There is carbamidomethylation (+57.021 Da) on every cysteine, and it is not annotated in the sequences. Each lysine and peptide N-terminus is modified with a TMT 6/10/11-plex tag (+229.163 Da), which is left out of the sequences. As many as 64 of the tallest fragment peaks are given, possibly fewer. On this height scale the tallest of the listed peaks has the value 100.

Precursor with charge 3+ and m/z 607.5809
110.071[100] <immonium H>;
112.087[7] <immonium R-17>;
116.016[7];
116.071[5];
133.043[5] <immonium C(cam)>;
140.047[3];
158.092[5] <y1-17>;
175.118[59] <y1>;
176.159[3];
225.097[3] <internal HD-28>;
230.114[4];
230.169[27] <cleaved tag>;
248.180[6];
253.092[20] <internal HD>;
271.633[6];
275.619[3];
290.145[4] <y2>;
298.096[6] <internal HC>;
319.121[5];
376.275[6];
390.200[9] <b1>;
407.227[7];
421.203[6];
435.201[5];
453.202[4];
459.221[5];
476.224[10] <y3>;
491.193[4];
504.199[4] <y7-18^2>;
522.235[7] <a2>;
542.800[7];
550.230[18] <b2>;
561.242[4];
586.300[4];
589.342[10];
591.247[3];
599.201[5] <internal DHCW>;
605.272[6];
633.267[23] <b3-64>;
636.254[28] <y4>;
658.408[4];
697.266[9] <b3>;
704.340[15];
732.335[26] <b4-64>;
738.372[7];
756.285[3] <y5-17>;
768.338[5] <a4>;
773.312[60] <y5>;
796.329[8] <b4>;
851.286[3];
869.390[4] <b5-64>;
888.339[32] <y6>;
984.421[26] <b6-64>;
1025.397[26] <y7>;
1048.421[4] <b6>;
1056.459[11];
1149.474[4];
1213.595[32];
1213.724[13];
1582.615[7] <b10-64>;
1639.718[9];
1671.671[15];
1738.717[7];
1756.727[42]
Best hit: CCM[Oxidation]VHDHCWDR, very high, 99%
Modifications: oxidation on M3
Calculated mass: 1819.7214 Da
Intensity explained: 67%
Bond coverage: 10 of 10
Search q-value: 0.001
Organism: Nematostella vectensis
Measured neutral mass: 1819.721 Da
Residues the ladder does not order: none

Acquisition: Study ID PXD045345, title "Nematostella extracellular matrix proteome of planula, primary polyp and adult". The origin of the sample is Nematostella vectensis. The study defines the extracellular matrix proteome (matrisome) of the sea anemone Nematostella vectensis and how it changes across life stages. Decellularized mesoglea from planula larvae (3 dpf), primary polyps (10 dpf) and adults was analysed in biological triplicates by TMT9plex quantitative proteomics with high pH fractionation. Conditions of this sample: material: decellularized mesoglea (extracellular matrix). Proteolytic enzyme: trypsin. Acquisition instrument: Q Exactive.